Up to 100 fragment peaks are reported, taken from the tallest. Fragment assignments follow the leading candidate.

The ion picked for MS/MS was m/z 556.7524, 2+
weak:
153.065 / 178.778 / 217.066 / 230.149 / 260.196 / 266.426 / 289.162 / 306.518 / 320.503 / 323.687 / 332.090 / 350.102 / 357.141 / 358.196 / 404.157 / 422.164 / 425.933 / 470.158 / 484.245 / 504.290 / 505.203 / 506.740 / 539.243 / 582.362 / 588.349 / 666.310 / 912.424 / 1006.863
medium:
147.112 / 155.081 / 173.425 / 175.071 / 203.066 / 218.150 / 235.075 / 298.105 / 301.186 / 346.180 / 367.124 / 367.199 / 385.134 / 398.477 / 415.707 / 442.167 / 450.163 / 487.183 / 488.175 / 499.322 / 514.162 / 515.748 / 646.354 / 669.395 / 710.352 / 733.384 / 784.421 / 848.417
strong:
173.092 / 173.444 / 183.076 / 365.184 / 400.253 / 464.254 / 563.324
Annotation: 147.112 is y1 | 218.150 is y2 | 365.184 is y3 | 464.254 is y4 | 563.324 is y5 | 710.352 is y6 | 912.424 is y8 | 301.186 is y3-CH4SO | 400.253 is y4-CH4SO | 499.322 is y5-CH4SO | 848.417 is y8-CH4SO | 183.076 is b2-H2O | 298.105 is b3-H2O | 385.134 is b4-H2O | 173.092 is a2 | 332.090 is DSM[Oxidation]-H2O internal | 346.180 is M[Oxidation]VV internal | 350.102 is DSM[Oxidation] internal
First choice: EADSM[Oxidation]VVM[Oxidation]AK [very high, 99%]
Modified residues: oxidation on M5 and oxidation on M8; Theoretical neutral mass: 1111.4889 Da; Error: +1.2 ppm; Matched intensity: 48%; From protein: Proline--tRNA ligase 2 (proS2, Q18CD7); Species: Clostridioides difficile; Measured neutral mass: 1111.490 Da

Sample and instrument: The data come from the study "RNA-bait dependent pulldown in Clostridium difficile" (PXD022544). Organism of origin: Clostridioides difficile 630. Sample conditions: strain: 630; material: cell lysate; extract: RNA-bait pull-down eluate (streptavidin beads). Peptides were generated by digestion with trypsin. Mass spectrometer Orbitrap Fusion, fragmentation HCD.